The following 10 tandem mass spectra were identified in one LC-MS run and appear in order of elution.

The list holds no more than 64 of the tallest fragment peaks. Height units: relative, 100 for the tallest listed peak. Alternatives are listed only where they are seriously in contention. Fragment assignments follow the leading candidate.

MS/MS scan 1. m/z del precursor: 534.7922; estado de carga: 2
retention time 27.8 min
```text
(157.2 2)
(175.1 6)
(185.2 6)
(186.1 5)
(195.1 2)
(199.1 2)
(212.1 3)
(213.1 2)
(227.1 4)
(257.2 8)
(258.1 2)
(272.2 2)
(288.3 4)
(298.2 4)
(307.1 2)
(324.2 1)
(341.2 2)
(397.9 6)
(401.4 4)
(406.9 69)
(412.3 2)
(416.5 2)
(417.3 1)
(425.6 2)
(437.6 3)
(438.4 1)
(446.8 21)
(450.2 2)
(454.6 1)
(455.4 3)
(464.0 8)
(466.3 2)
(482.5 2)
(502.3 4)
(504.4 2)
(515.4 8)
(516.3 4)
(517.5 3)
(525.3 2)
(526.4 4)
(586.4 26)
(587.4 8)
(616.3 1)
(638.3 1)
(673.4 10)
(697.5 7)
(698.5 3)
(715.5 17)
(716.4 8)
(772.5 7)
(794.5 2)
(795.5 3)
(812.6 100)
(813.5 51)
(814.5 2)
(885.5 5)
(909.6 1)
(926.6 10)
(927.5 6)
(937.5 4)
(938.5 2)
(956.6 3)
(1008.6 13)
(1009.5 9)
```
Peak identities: 175.1 y1+ +R, 288.3 y2+ +I, 401.4 y3+ +I, 515.4 y4+ +N, 586.4 y5+ +A, 715.5 y6+ +E, 812.6 y7+ +P, 406.9 y7++, 926.6 y8+ +N, 464.0 y8++, 257.2 b3+ +AAN, 157.2 y1-H2O+, 697.5 y6-H2O+, 794.5 y7-H2O+, 795.5 y7-NH3+, 587.4 y5+ isotope, 716.4 y6+ isotope, 813.5 y7+ isotope, 927.5 y8+ isotope
Candidate: AANPEANIIR
ID confidence: 0.99
Competing matches: none in contention
Mass error: -2.3 ppm
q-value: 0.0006

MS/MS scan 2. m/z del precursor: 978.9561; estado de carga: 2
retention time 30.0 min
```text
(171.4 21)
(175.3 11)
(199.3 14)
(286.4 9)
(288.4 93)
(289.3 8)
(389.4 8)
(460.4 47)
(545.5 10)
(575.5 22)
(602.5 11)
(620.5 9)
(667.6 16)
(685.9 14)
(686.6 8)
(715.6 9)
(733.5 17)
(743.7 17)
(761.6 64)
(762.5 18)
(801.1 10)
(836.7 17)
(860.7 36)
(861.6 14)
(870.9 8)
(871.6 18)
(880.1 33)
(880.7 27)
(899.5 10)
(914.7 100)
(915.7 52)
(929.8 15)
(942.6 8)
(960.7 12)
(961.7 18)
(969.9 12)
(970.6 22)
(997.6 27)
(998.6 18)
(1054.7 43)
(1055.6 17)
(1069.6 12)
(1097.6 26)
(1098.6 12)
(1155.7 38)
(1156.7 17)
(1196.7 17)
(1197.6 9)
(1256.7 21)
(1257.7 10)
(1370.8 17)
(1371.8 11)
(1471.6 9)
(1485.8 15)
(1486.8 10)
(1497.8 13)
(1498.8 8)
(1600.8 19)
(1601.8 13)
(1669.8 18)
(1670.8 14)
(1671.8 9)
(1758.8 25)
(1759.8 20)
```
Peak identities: 175.3 y1+ +R, 288.4 y2+ +L, 460.4 y4+ +GD, 575.5 y5+ +D, 761.6 y6+ +W, 860.7 y7+ +V, 997.6 y8+ +H, 1054.7 y9+ +G, 1155.7 y10+ +T, 1256.7 y11+ +T, 1370.8 y12+ +N, 1485.8 y13+ +D, 743.7 y13++, 1600.8 y14+ +D, 801.1 y14++, 836.7 y15++ +A, 1758.8 y16+ +S, 880.1 y16++, 929.8 y17++ +V, 199.3 b2+ +VV, 286.4 b3+ +S, 960.7 b10+, 1097.6 b11+ +H, 1196.7 b12+ +V, 1497.8 b14+ +WD, 1669.8 b16+ +GD, 942.6 b10-H2O+, 171.4 a2+, 1069.6 a11+, 969.9 prec-H2O++, 762.5 y6+ isotope, 861.6 y7+ isotope, 998.6 y8+ isotope, 1055.6 y9+ isotope, 1098.6 b11+ isotope, 1156.7 y10+ isotope, 1197.6 b12+ isotope, 1257.7 y11+ isotope, 1371.8 y12+ isotope, 1486.8 y13+ isotope, 1498.8 b14+ isotope, 1601.8 y14+ isotope, 1670.8 b16+ isotope, 1759.8 y16+ isotope
Candidate: VVSADDNTTGHVWDGDLR
ID confidence: 0.99
Competing matches: none in contention
Mass error: +0.2 ppm
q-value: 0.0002

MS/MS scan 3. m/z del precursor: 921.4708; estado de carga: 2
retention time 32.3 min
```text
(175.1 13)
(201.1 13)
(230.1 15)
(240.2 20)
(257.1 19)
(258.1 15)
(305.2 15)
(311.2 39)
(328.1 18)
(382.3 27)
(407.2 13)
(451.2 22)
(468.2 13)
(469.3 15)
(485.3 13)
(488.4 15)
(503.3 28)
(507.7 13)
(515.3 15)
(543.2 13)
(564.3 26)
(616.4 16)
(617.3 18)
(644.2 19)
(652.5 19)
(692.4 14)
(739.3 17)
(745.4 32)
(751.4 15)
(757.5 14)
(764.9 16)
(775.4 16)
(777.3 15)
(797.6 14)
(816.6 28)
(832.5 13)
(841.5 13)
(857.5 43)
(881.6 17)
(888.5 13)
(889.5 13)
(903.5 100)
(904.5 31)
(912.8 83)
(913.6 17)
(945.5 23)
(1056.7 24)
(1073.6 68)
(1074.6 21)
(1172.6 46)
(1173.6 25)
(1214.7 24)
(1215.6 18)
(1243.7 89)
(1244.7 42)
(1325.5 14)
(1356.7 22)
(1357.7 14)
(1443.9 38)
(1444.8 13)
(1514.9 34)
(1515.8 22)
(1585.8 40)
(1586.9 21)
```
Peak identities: 175.1 y1+ +R, 503.3 y4+ +AQE, 616.4 y5+ +L, 745.4 y6+ +E, 816.6 y7+ +A, 945.5 y8+ +E, 1073.6 y9+ +Q, 1172.6 y10+ +V, 1243.7 y11+ +A, 1356.7 y12+ +I, 1443.9 y13+ +S, 1514.9 y14+ +A, 1585.8 y15+ +A, 857.5 y16++ +Q, 257.1 b2+ +QQ, 328.1 b3+ +A, 485.3 y4-H2O+, 240.2 b2-NH3+, 311.2 b3-NH3+, 382.3 b4-NH3+, 468.2 b5-H2O+, 469.3 b5-NH3+, 652.5 b7-H2O+, 751.4 b8-H2O+, 912.8 prec-H2O++, 1074.6 y9+ isotope, 1173.6 y10+ isotope, 1244.7 y11+ isotope, 1357.7 y12+ isotope, 1444.8 y13+ isotope, 1515.8 y14+ isotope, 1586.9 y15+ isotope
Candidate: QQAASIAVQEAELAQER
ID confidence: 0.99
Competing matches: none in contention
Mass error: -0.5 ppm
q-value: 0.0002

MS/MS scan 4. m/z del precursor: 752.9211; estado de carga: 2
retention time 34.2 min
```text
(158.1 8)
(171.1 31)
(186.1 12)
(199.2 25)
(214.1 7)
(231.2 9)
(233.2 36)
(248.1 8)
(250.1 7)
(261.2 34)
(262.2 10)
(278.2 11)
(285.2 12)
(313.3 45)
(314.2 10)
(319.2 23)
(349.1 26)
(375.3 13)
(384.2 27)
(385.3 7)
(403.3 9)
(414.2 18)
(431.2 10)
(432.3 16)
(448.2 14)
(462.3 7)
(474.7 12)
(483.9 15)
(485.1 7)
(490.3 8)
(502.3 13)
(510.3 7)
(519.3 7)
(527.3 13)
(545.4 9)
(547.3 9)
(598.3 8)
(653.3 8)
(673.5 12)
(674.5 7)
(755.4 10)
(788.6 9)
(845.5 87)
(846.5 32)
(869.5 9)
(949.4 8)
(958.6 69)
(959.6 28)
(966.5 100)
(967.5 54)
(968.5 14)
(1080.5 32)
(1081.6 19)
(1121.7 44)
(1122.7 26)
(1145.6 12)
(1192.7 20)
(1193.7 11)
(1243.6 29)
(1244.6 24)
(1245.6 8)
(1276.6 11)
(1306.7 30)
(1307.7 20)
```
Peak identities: 248.1 y2+ +TK, 319.2 y3+ +A, 432.3 y4+ +I, 545.4 y5+ +L, 673.5 y6+ +Q, 788.6 y7+ +D, 845.5 y8+ +G, 958.6 y9+ +I, 1121.7 y10+ +Y, 1192.7 y11+ +A, 1306.7 y12+ +N, 199.2 b2+ +VV, 313.3 b3+ +N, 384.2 b4+ +A, 547.3 b5+ +Y, 231.2 y2-NH3+, 527.3 y5-H2O+, 171.1 a2+, 285.2 a3+, 519.3 a5+, 414.2 y4-H2O+ or y8-H2O++, 385.3 b4+ isotope, 674.5 y6+ isotope, 846.5 y8+ isotope, 959.6 y9+ isotope, 1122.7 y10+ isotope, 1193.7 y11+ isotope, 1307.7 y12+ isotope
Candidate: VVNAYIGDQLIATK
ID confidence: 0.99
Competing matches: none in contention
Mass error: -1.4 ppm
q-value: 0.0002

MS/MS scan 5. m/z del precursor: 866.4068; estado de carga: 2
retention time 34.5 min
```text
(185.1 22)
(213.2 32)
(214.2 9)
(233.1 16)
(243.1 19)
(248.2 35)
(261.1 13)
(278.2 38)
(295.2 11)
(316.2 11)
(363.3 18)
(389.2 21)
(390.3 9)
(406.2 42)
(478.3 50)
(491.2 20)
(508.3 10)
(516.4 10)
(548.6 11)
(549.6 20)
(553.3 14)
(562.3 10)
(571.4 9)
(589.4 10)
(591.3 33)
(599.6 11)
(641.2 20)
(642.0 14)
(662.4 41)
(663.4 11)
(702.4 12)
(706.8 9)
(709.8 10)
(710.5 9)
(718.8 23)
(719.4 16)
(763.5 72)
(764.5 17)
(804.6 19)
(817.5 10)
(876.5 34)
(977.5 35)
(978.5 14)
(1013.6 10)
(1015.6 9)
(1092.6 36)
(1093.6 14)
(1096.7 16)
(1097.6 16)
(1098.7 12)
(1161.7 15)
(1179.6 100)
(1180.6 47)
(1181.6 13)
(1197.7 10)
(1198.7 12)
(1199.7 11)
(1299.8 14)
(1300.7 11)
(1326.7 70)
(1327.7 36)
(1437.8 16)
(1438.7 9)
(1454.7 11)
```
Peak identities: 248.2 y2+ +TK, 363.3 y3+ +D, 478.3 y4+ +D, 591.3 y5+ +I, 662.4 y6+ +A, 763.5 y7+ +T, 876.5 y8+ +L, 977.5 y9+ +T, 1092.6 y10+ +D, 1179.6 y11+ +S, 1326.7 y12+ +F, 1454.7 y13+ +Q, 278.2 b2+ +YN, 406.2 b3+ +Q, 553.3 b4+ +F, 1161.7 y11-H2O+, 1437.8 y13-NH3+, 261.1 b2-NH3+, 389.2 b3-NH3+, 663.4 y6+ isotope, 764.5 y7+ isotope, 978.5 y9+ isotope, 1093.6 y10+ isotope, 1180.6 y11+ isotope, 1327.7 y12+ isotope, 1438.7 y13-NH3+ isotope
Candidate: YNQFSDTLTAIDDTK
ID confidence: 0.99
Competing matches: none in contention
Mass error: -0.5 ppm
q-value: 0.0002

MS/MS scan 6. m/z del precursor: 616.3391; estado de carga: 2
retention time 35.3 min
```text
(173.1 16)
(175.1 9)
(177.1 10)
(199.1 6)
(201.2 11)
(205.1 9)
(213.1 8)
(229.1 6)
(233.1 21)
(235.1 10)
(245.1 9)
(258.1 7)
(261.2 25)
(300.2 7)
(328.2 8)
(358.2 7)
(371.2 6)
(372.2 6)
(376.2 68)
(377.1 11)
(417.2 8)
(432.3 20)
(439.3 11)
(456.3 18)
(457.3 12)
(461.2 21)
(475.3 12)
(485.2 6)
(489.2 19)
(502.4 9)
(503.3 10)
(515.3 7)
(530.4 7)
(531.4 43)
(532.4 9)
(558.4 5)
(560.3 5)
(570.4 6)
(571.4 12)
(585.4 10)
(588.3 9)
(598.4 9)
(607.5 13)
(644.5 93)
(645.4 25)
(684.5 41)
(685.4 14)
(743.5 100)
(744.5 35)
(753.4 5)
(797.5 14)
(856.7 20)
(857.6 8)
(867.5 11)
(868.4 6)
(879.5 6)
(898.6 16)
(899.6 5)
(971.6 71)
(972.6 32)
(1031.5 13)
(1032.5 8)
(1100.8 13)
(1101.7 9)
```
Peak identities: 175.1 y1+ +R, 432.3 y4+ +SAV, 531.4 y5+ +V, 644.5 y6+ +I, 743.5 y7+ +V, 372.2 y7++, 856.7 y8+ +I, 971.6 y9+ +D, 1100.8 y10+ +E, 261.2 b2+ +ME, 376.2 b3+ +D, 489.2 b4+ +I, 588.3 b5+ +V, 328.2 y3-NH3+, 358.2 b3-H2O+, 570.4 b5-H2O+, 233.1 a2+, 461.2 a4+, 560.3 a5+, 607.5 prec-H2O++, 377.1 b3+ isotope, 532.4 y5+ isotope, 645.4 y6+ isotope, 744.5 y7+ isotope, 857.6 y8+ isotope, 972.6 y9+ isotope, 1101.7 y10+ isotope
Candidate: MEDIVIVSAVR
ID confidence: 0.99
Competing matches: none in contention
Mass error: -0.5 ppm
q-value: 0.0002

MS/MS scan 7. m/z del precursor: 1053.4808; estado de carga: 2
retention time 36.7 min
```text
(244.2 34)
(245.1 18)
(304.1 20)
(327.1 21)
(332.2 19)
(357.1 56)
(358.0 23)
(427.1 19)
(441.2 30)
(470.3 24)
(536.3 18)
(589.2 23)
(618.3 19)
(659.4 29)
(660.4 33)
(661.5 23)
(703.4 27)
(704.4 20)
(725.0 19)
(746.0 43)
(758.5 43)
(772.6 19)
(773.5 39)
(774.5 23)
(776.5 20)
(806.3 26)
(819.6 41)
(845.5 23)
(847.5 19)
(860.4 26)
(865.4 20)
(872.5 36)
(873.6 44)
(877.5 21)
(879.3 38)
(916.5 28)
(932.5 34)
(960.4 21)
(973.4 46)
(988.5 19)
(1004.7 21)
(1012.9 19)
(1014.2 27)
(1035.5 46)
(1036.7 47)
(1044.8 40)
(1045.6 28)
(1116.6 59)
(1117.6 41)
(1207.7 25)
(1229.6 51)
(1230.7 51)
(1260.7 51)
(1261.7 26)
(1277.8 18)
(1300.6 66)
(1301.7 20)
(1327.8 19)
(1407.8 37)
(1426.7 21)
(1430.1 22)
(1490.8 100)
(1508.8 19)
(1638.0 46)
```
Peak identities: 304.1 y2+ +ER, 441.2 y3+ +H, 703.4 y5+ +YV, 845.5 y7+ +AA, 916.5 y8+ +A, 1116.6 y10+ +AE, 1229.6 y11+ +L, 1300.6 y12+ +A, 772.6 y14++ +NE, 960.4 y17++ +NFD, 806.3 b7+, 877.5 b8+ +A, 659.4 b6-H2O+, 860.4 b8-NH3+, 1044.8 prec-H2O++, 1117.6 y10+ isotope, 1301.7 y12+ isotope
Candidate: ADNFDNEALAEAAAYVHER
ID confidence: 0.99
Competing matches: none in contention
Mass error: +1.0 ppm
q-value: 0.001

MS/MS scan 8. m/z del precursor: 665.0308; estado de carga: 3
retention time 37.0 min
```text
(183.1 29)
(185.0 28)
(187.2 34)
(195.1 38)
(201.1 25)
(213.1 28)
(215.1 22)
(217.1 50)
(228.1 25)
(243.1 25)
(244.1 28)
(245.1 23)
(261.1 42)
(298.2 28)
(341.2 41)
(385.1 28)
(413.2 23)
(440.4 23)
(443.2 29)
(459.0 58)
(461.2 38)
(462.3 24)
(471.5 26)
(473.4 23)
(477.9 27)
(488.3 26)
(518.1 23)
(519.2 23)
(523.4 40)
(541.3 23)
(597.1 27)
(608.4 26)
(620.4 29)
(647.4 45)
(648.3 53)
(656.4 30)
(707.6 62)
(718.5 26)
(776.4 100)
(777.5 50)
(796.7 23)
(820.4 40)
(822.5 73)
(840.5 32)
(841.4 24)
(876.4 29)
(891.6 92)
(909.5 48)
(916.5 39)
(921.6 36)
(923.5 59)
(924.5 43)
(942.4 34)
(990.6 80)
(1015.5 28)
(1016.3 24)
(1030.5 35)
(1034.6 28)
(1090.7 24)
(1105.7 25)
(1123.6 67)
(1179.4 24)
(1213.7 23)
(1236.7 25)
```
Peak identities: 707.6 y7+, 822.5 y8+ +D, 921.6 y9+ +V, 461.2 y9++, 1034.6 y10+ +L, 518.1 y10++, 1105.7 y11+ +A, 840.5 y16++, 201.1 b2+ +EA, 541.3 b5+ +LNL, 796.7 b15++, 183.1 b2-H2O+, 471.5 b9-H2O++
Candidate: EALNLVM(ox)TALVDPAHGVVK
ID confidence: 0.99
Competing matches: none in contention
Mass error: -0.4 ppm
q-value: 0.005

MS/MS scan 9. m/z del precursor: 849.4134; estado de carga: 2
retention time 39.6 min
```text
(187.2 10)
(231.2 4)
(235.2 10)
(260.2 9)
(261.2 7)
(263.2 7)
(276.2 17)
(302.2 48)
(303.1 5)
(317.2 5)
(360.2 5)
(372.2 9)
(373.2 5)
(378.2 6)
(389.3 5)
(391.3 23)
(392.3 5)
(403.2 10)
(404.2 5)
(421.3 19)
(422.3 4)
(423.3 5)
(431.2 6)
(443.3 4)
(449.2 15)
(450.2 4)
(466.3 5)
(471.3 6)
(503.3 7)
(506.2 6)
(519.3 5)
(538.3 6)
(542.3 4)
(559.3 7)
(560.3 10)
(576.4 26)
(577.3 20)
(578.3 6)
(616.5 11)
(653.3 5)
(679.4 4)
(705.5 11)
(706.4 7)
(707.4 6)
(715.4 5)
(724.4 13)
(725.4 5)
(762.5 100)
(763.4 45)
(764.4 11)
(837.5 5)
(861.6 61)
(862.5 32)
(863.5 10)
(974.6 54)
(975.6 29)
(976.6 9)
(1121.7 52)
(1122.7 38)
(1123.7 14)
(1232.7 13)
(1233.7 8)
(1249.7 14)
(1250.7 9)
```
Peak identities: 260.2 y2+ +LK, 391.3 y3+ +M, 519.3 y4+ +Q, 576.4 y5+ +G, 705.5 y6+ +E, 762.5 y7+ +G, 861.6 y8+ +V, 974.6 y9+ +L, 1121.7 y10+ +F, 1249.7 y11+ +Q, 187.2 b2+ +AD, 302.2 b3+ +D, 449.2 b4+ +F, 577.3 b5+ +Q, 724.4 b6+ +F, 837.5 b7+ +L, 1232.7 y11-NH3+, 616.5 y11-H2O++, 431.2 b4-H2O+, 559.3 b5-H2O+, 560.3 b5-NH3+, 421.3 a4+, 392.3 y3+ isotope, 450.2 b4+ isotope, 578.3 b5+ isotope, 725.4 b6+ isotope, 763.4 y7+ isotope, 862.5 y8+ isotope, 1233.7 y11-NH3+ isotope, 1250.7 y11+ isotope
Candidate: ADDFQFLVGEGQMLK
ID confidence: 0.99
Competing matches: none in contention
Mass error: -0.5 ppm
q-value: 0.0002

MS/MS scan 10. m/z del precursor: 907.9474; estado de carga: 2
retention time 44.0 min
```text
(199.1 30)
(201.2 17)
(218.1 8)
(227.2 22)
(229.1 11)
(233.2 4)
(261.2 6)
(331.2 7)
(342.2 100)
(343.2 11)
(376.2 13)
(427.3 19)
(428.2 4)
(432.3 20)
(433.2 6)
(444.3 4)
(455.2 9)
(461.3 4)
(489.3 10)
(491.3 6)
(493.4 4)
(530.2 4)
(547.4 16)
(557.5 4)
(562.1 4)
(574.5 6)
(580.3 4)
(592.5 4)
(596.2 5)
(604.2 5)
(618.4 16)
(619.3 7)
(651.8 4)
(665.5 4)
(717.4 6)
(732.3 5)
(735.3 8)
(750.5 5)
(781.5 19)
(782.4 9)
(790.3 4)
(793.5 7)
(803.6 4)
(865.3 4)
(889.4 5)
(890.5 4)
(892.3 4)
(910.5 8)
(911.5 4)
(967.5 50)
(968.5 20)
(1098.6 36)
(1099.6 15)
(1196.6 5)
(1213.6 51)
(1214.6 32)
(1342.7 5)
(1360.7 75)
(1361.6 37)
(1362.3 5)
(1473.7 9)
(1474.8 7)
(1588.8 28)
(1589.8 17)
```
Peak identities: 218.1 y2+ +AK, 331.2 y3+ +L, 432.3 y4+ +T, 547.4 y5+ +D, 618.4 y6+ +A, 781.5 y7+ +Y, 910.5 y8+ +E, 967.5 y9+ +G, 1098.6 y10+ +M, 1213.6 y11+ +D, 1360.7 y12+ +F, 1473.7 y13+ +I, 1588.8 y14+ +D, 227.2 b2+ +LL, 342.2 b3+ +D, 455.2 b4+ +I, 717.4 b6+ +FD, 201.2 y2-NH3+, 1196.6 y11-NH3+, 1342.7 y12-H2O+, 199.1 a2+, 427.3 a4+, 574.5 a5+, 433.2 y4+ isotope, 619.3 y6+ isotope, 782.4 y7+ isotope, 911.5 y8+ isotope, 968.5 y9+ isotope, 1099.6 y10+ isotope, 1214.6 y11+ isotope, 1361.6 y12+ isotope, 1474.8 y13+ isotope, 1589.8 y14+ isotope
Candidate: LLDIFDMGEYADTLAK
ID confidence: 0.99
Competing matches: none in contention
Mass error: -0.3 ppm
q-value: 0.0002

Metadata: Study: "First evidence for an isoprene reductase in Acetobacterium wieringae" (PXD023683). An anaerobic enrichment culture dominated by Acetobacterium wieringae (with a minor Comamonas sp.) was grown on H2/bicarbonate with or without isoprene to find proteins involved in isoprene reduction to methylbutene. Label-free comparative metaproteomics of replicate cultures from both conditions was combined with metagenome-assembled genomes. Experimental condition: organism: enrichment culture (Acetobacterium wieringae and Comamonas sp.); material: cells; medium: H2/bicarbonate minimal medium; treatment: no isoprene; time: 10 days. Proteins were subjected to digestion with trypsin. Measured on Orbitrap Fusion Lumos (HCD). Expect fragment mass errors of up to 0.5 m/z.